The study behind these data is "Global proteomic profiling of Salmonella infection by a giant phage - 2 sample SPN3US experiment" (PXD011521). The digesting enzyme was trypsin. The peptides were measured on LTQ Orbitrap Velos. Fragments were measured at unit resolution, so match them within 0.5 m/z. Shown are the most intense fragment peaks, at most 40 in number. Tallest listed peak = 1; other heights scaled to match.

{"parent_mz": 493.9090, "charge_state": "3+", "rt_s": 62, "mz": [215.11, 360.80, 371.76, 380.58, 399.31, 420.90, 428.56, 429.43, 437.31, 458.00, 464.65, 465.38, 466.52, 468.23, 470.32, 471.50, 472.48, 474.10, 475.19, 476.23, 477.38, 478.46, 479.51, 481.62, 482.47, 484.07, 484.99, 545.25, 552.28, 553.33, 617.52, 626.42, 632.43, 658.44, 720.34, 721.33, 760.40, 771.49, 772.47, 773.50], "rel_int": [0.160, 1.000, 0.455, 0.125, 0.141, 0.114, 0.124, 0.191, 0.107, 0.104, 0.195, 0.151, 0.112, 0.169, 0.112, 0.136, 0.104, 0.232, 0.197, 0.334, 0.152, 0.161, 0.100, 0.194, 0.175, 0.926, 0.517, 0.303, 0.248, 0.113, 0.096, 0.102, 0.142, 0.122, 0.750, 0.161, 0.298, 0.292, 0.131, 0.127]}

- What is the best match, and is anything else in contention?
  - FNVLASQPADFDR (near certain, 99%)

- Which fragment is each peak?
  437.31 is y3+ | 552.28 is y4+ | 720.34 is y6+ | 360.80 is y6++ | 468.23 is y8++ | 474.10 is b4+ | 545.25 is b5+ | 632.43 is b6+ | 760.40 is b7+ | 429.43 is b8++ | 464.65 is b9++ | 371.76 is b7-H2O++ | 553.33 is y4+ M+1 | 721.33 is y6+ M+1

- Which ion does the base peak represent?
  The peak at m/z 360.80 belongs to y6++, i.e. the last 6 residues (PADFDR), charge 2+.

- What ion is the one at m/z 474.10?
  Identity of m/z 474.10: b4+ - the first 4 residues (FNVL), charge 1+.

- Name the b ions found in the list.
  b4, b5, b6, b7, b8 and b9.